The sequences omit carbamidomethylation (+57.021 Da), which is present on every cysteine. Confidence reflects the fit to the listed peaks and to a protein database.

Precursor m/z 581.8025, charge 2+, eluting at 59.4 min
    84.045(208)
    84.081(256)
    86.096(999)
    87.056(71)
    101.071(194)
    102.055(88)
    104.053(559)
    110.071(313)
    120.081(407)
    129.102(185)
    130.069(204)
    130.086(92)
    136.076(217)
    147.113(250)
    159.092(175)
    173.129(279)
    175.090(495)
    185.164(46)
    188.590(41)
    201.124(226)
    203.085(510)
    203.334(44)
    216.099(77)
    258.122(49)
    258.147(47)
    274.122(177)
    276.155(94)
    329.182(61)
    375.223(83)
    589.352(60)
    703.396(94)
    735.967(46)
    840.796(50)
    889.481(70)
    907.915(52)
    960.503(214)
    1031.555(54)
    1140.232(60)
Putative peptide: MAAWNTLVEK - near certain, 99%
Monoisotopic mass: 1161.5852 Da | Intensity explained: 70% | Cleavages seen: 8 of 9 | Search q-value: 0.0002 | Protein: CTP synthase (pyrG, O25116) | Location: 274-283 | Taxon: Helicobacter pylori
Peak assignments: 147.113 (y1) | 276.155 (y2) | 375.223 (y3) | 589.352 (y5) | 703.396 (y6) | 889.481 (y7) | 960.503 (y8) | 1031.555 (y9) | 203.085 (b2) | 274.122 (b3) | 129.102 (y1-H2O) | 130.086 (y1-NH3) | 258.147 (y2-H2O) | 175.090 (a2) | 216.099 (int NT) | 258.122 (int AW) | 329.182 (int NTL) | 84.045 (E-H2O immonium) | 84.081 (K-NH3 immonium) | 86.096 (L/I immonium) | 87.056 (N immonium) | 102.055 (E immonium) | 104.053 (M immonium) | 159.092 (W immonium)

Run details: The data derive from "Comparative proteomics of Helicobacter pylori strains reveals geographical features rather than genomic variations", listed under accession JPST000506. Sample details: organism: Helicobacter pylori. Enzymatic digestion was performed using trypsin.